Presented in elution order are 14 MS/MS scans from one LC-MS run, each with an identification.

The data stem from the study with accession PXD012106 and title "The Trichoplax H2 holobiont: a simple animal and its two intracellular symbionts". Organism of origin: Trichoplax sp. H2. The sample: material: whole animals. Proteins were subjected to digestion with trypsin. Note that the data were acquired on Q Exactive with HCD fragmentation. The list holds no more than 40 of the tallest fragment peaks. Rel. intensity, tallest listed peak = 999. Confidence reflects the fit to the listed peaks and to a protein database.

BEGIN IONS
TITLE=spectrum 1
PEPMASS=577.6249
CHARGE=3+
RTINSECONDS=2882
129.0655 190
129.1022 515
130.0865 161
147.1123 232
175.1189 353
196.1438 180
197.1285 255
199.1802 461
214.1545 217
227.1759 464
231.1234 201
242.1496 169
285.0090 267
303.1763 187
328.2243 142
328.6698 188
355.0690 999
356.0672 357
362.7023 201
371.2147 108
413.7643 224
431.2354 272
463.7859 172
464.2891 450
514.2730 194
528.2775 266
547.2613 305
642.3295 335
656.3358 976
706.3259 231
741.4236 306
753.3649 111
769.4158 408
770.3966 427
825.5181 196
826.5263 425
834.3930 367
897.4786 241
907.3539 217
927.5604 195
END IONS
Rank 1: LREEQLQQQM(+15.99)QQR - confident, 99%
Matched intensity: 36% | Protein match: RRM domain-containing protein (TRIADDRAFT_56865, B3RWT0) | Precursor neutral mass: 1729.853 Da
Annotated peaks:
175.1189 y1
303.1763 y2
328.6698 b5++
431.2354 y3
514.2730 y4-CH4SO
528.2775 b4
642.3295 y5-CH4SO
656.3358 b5
706.3259 y5
741.4236 a6
769.4158 b6
834.3930 y6
897.4786 b7

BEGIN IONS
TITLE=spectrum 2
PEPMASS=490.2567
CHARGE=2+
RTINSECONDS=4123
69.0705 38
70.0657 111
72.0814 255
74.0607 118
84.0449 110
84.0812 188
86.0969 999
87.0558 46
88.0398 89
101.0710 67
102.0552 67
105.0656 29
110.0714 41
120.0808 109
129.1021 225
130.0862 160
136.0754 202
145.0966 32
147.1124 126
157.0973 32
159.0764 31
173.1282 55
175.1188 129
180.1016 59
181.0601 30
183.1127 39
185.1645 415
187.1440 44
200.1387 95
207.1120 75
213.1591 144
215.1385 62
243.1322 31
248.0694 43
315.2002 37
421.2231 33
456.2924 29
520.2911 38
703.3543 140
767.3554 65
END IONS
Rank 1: IVSC(+57.02)VVM(+15.99)R - probable, 95%
Matched intensity: 49% | Protein match: Polyadenylate-binding protein (TRIADDRAFT_27786, B3S125) | Precursor neutral mass: 978.499 Da
Annotated peaks:
72.0814 immonium V
86.0969 immonium L/I
175.1188 y1
185.1645 a2
213.1591 b2
248.0694 SC(+57.02) internal
421.2231 y3
456.2924 y4-CH4SO
520.2911 y4
703.3543 y6-CH4SO
767.3554 y6

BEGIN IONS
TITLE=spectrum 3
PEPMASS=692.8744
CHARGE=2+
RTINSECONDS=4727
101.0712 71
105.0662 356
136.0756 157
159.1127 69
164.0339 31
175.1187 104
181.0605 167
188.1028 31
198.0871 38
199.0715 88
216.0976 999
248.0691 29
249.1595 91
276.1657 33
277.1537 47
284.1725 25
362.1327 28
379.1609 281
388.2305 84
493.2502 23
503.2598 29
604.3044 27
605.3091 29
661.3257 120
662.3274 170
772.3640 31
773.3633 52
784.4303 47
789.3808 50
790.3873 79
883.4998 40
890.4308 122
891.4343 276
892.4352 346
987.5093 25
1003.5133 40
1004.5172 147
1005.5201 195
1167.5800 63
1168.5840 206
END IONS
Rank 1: GTTELVGQTTLHK - probable, 90%
Matched intensity: 4% | Protein match: Carboxylic ester hydrolase (TRIADDRAFT_61106, B3SA22) | Precursor neutral mass: 1383.734 Da
Annotated peaks:
101.0712 immonium Q
284.1725 y2
784.4303 y7
883.4998 y8
Apparently also in the isolation window: SQYLTQGTDNVR [z=2] - y1 175.1187, b2 216.0976, b3 379.1609, y3 388.2305, y4 503.2598, y5 604.3044, y6 661.3257, y7 789.3808, y8 890.4308, y9 1003.5133

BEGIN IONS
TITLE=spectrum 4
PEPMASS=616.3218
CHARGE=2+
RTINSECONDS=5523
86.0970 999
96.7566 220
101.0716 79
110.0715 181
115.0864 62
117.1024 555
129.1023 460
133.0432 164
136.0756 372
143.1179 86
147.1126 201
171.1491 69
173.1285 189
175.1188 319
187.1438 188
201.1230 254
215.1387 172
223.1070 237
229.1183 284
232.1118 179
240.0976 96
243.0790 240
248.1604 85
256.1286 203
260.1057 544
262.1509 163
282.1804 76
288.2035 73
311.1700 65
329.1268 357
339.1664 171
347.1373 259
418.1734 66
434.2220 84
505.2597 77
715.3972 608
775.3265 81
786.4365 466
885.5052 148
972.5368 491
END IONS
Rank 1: VC(+57.02)SVAPIAGETK - confident, 99%
Matched intensity: 55% | Protein match: Nucleolar GTP-binding protein 2 (TRIADDRAFT_27600, B3S265) | Precursor neutral mass: 1230.629 Da
Annotated peaks:
86.0970 immonium L/I
129.1023 y1-H2O
133.0432 immonium C(cam)
147.1126 y1
232.1118 a2
248.1604 y2
260.1057 b2
282.1804 API internal
329.1268 b3-H2O
347.1373 b3
418.1734 C(+57.02)SVA internal
434.2220 y4
505.2597 y5
715.3972 y7
786.4365 y8
885.5052 y9
972.5368 y10

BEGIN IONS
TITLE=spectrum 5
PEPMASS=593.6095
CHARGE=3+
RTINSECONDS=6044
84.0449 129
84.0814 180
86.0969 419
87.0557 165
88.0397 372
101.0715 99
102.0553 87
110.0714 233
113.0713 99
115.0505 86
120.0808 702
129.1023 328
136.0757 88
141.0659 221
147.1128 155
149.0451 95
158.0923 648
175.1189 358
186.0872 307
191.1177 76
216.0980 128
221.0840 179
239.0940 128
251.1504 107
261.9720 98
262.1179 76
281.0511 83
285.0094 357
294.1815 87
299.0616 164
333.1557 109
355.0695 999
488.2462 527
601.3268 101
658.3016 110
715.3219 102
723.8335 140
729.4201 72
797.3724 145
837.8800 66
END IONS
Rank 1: NAFNQAEC(+57.02)DKLPTDR - probable, 90%
Matched intensity: 56% | Protein match: Polypeptide N-acetylgalactosaminyltransferase (TRIADDRAFT_27318, B3S0H0) | Precursor neutral mass: 1777.807 Da
Annotated peaks:
84.0449 immonium E-H2O
84.0814 immonium K-NH3
86.0969 immonium L/I
87.0557 a1
88.0397 immonium D
101.0715 immonium Q
102.0553 immonium E
120.0808 immonium F
158.0923 a2
175.1189 y1
186.0872 b2
262.1179 FN internal
333.1557 b3
488.2462 y4
601.3268 y5
658.3016 y11-NH3++
715.3219 y12-NH3++
723.8335 y12++
729.4201 y6
797.3724 y13++

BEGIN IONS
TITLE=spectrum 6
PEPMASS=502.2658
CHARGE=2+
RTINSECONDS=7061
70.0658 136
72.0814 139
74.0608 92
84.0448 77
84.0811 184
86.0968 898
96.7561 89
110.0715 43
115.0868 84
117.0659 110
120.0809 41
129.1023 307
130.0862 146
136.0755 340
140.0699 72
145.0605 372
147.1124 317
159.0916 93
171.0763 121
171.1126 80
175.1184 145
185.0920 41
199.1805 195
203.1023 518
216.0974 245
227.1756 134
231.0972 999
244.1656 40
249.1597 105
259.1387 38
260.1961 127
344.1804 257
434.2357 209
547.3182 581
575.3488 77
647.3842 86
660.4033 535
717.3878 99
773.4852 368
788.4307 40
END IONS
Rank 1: SGAAGDVWLK - confident, 99%
Matched intensity: 36% | Protein match: MAM domain-containing protein (TRIADDRAFT_59475, B3S5U1) | Precursor neutral mass: 1002.517 Da
Annotated peaks:
72.0814 immonium V
84.0811 immonium K-NH3
86.0968 immonium L/I
117.0659 a2
129.1023 y1-H2O
130.0862 y1-NH3
145.0605 b2
147.1124 y1
159.0916 immonium W
216.0974 b3
260.1961 y2
717.3878 y6
788.4307 y7
Apparently also in the isolation window: TEIIISATR [z=2] - y1 175.1184, b2 231.0972, b3 344.1804, y4 434.2357, y5 547.3182, y6 660.4033, y7 773.4852

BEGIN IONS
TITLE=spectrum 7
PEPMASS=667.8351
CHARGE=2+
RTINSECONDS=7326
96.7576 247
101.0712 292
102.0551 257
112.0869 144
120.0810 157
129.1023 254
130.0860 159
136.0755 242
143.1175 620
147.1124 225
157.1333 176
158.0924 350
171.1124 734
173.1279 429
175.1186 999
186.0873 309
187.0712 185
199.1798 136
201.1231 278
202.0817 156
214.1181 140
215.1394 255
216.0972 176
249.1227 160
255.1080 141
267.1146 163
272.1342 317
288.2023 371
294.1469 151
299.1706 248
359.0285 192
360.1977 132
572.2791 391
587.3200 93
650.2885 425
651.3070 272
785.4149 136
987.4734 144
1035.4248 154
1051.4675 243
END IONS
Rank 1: VAIGDDLSAAQM(+15.99)K - probable, 90%
Matched intensity: 29% | Protein match: Uncharacterized protein (TRIADDRAFT_50539, B3S1J2) | Precursor neutral mass: 1333.656 Da
Annotated peaks:
101.0712 immonium Q
129.1023 y1-H2O
130.0860 y1-NH3
143.1175 a2
147.1124 y1
171.1124 b2
294.1469 y2
651.3070 y6
987.4734 y10-CH4SO
1051.4675 y10

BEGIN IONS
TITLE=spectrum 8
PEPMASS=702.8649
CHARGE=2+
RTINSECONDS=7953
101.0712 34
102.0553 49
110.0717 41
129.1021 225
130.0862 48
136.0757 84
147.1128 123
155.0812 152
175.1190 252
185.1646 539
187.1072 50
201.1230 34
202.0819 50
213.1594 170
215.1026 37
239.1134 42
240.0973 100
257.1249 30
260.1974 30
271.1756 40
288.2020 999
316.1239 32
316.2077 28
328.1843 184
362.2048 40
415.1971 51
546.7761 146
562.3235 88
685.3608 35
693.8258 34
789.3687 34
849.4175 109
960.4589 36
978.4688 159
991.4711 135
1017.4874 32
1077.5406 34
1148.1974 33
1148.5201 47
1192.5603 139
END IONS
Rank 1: IVDVETGESLGTGK - confident, 99%
Matched intensity: 44% | Protein match: Luciferin 4-monooxygenase (TRIADDRAFT_20283, B3RK46) | Precursor neutral mass: 1403.715 Da
Annotated peaks:
102.0553 immonium E
129.1021 y1-H2O
130.0862 y1-NH3
147.1128 y1
185.1646 a2
187.1072 y2-NH3
213.1594 b2
328.1843 b3
362.2048 y4
562.3235 y6
849.4175 y9
960.4589 y10-H2O
978.4688 y10
1077.5406 y11
1192.5603 y12

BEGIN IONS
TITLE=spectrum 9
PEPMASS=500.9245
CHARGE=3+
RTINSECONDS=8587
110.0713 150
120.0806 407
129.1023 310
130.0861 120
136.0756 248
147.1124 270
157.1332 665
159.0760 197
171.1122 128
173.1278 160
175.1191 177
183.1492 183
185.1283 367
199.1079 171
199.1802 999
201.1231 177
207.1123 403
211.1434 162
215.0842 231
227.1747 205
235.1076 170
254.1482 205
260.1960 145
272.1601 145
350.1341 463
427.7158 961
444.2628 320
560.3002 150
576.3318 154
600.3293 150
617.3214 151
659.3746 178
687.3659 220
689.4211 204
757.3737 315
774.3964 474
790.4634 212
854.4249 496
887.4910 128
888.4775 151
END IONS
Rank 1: IASFDLPPNHAYR - probable, 90%
Matched intensity: 41% | Protein match: Lysosome-associated membrane glycoprotein 5 (TRIADDRAFT_63491, B3RKY6) | Precursor neutral mass: 1499.752 Da
Annotated peaks:
110.0713 immonium H
120.0806 immonium F
136.0756 immonium Y
157.1332 a2
175.1191 y1
185.1283 b2
254.1482 b3-H2O
272.1601 b3
350.1341 SFD internal
427.7158 y7++
757.3737 y6
854.4249 y7

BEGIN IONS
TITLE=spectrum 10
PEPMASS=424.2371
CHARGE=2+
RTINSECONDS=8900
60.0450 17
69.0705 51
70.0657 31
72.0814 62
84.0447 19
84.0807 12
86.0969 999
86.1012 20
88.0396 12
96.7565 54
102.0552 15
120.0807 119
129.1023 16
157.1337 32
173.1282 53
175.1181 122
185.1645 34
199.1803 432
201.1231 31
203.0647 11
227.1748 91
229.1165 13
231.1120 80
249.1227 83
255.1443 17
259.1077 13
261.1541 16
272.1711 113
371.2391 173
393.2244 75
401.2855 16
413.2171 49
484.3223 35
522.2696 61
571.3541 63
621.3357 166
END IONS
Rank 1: EFSIVPR - confident, 99%
Matched intensity: 61% | Protein match: Coiled-coil domain-containing protein (TRIADDRAFT_64312, B3S9U3) | Precursor neutral mass: 846.460 Da
Annotated peaks:
60.0450 immonium S
70.0657 immonium P
72.0814 immonium V
84.0447 immonium E-H2O
86.0969 immonium L/I
102.0552 a1
120.0807 immonium F
173.1282 SI-CO internal
175.1181 y1
201.1231 SI internal
249.1227 a2
255.1443 y2-NH3
259.1077 b2-H2O
272.1711 y2
371.2391 y3
484.3223 y4
571.3541 y5

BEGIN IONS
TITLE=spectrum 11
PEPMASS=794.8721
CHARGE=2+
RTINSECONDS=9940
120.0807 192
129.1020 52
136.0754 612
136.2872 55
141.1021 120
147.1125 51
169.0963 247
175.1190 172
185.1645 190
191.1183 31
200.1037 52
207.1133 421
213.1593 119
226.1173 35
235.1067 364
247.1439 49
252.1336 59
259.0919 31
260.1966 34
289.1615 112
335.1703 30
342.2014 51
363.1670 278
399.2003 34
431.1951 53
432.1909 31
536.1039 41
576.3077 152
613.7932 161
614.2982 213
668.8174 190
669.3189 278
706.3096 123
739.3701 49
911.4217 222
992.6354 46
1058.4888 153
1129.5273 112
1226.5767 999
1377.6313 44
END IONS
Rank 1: YAQPAFDGYSSLNR - confident, 99%
Matched intensity: 83% | Protein match: U5 small nuclear ribonucleoprotein 200 kDa helicase (TRIADDRAFT_51100, B3SBW2) | Precursor neutral mass: 1587.730 Da
Annotated peaks:
120.0807 immonium F
136.0754 immonium Y
141.1021 PA-CO internal
169.0963 PA internal
175.1190 y1
200.1037 AQ internal
207.1133 a2
226.1173 QP internal
235.1067 b2
289.1615 y2
335.1703 a3
363.1670 b3
431.1951 PAFD internal
576.3077 y5
613.7932 y11++
614.2982 y11++ 13C
668.8174 y12-H2O++
669.3189 y12-H2O++ 13C
739.3701 y6
911.4217 y8
1058.4888 y9
1129.5273 y10
1226.5767 y11

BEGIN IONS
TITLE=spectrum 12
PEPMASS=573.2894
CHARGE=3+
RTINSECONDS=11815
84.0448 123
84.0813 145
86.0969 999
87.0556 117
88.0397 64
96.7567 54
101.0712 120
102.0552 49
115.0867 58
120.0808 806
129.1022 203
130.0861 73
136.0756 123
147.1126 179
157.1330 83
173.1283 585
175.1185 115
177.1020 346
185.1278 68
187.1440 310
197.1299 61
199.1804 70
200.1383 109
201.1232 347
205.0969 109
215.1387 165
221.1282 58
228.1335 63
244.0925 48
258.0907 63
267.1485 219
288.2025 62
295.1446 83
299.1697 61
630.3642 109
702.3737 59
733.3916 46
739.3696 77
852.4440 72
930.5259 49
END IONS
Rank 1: SLSINPC(+57.02)TSQPC(+57.02)ILK - probable, 90%
Matched intensity: 51% | Protein match: MD-2-related lipid-recognition domain-containing protein (TRIADDRAFT_37155, B3RMY9) | Precursor neutral mass: 1716.846 Da
Annotated peaks:
84.0448 immonium Q-NH3
84.0813 immonium K-NH3
86.0969 immonium L/I
87.0556 immonium N
101.0712 immonium Q
129.1022 y1-H2O
130.0861 y1-NH3
147.1126 y1
173.1283 a2
187.1440 y3++
201.1232 b2
630.3642 y5

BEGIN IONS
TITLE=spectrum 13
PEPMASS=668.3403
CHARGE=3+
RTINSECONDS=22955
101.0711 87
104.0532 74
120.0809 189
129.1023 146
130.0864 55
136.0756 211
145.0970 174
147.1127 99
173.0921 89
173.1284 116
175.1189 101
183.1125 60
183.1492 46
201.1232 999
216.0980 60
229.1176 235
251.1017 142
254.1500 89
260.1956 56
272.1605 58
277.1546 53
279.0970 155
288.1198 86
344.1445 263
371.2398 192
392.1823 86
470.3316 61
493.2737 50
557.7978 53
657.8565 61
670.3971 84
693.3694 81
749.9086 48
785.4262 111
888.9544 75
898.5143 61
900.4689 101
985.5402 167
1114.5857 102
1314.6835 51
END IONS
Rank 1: NTDLLSSMIQADDEPILK - probable, 90%
Matched intensity: 15% | Protein match: Nucleosome assembly protein 1-like 4 (TRIADDRAFT_32481, B3SAQ7) | Precursor neutral mass: 2001.999 Da
Annotated peaks:
101.0711 immonium Q
104.0532 immonium M
129.1023 y1-H2O
130.0864 y1-NH3
147.1127 y1
216.0980 b2
260.1956 y2
470.3316 y4
900.4689 y8
Apparently also in the isolation window: DIDYLASLESLDNGKPVR [z=3] - y1 175.1189, b2 229.1176, b3 344.1445, y3 371.2398, y6 670.3971, y7 785.4262, y8 898.5143, y9 985.5402, y10 1114.5857

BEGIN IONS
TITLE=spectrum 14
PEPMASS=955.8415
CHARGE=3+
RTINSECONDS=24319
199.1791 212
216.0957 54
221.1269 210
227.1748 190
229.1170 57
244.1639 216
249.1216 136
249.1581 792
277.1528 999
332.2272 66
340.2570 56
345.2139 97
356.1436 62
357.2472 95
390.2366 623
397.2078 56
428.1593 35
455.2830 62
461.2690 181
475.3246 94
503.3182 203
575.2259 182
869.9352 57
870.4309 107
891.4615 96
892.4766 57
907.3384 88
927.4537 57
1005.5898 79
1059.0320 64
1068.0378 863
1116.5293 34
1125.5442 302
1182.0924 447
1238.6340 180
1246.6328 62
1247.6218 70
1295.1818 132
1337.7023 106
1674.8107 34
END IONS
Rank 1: YIIILDPAIDTTRPAGTYPAFDEGKK - probable, 90%
Matched intensity: 78% | Protein match: P-type domain-containing protein (TRIADDRAFT_37758, B3RWC2) | Precursor neutral mass: 2864.503 Da
Annotated peaks:
199.1791 II-CO internal
227.1748 II internal
229.1170 LD internal
249.1581 a2
277.1528 b2
332.2272 y3
340.2570 III internal
390.2366 b3
397.2078 LDPA internal
455.2830 IILD internal
461.2690 y4
475.3246 a4
503.3182 b4
869.9352 y16++
870.4309 y16++ 13C
891.4615 y8
927.4537 y17++
1059.0320 y20-H2O++
1068.0378 y20++
1125.5442 y21++
1182.0924 y22++
1238.6340 y23++
1295.1818 y24++